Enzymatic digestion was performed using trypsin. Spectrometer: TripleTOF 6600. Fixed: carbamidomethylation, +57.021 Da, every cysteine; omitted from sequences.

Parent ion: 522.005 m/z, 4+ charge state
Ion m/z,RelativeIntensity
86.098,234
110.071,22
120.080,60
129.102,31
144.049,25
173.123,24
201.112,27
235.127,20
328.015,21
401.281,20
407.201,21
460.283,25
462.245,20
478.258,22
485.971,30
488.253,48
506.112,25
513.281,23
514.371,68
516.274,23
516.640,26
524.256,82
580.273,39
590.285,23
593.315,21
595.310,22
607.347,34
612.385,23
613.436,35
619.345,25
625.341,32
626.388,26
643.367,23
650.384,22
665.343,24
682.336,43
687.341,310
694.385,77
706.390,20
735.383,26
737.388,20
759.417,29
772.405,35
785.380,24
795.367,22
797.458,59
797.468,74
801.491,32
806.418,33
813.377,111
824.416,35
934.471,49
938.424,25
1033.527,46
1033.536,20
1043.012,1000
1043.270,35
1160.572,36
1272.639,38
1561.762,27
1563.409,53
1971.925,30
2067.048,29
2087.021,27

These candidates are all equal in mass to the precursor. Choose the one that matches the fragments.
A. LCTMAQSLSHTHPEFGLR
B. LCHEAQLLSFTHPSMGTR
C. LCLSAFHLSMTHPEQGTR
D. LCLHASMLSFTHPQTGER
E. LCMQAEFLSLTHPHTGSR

Result: D, LCLHASMLSFTHPQTGER.

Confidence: near certain, 99%
Matched peaks: 1043.012 -> prec++; 687.341 -> y6+; 86.098 -> imm L/I; 813.377 -> b7+; 524.256 -> b4+; 120.080 -> imm F; 682.336 -> b6+; 580.273 -> y10++; 1272.639 -> y11+; 1160.572 -> b10+; 824.416 -> y7+; 1971.925 -> y17+; 1561.762 -> y14+; 785.380 -> a7+; 590.285 -> y5+; 795.367 -> b7-H2O+; 595.310 -> b5+; 110.071 -> imm H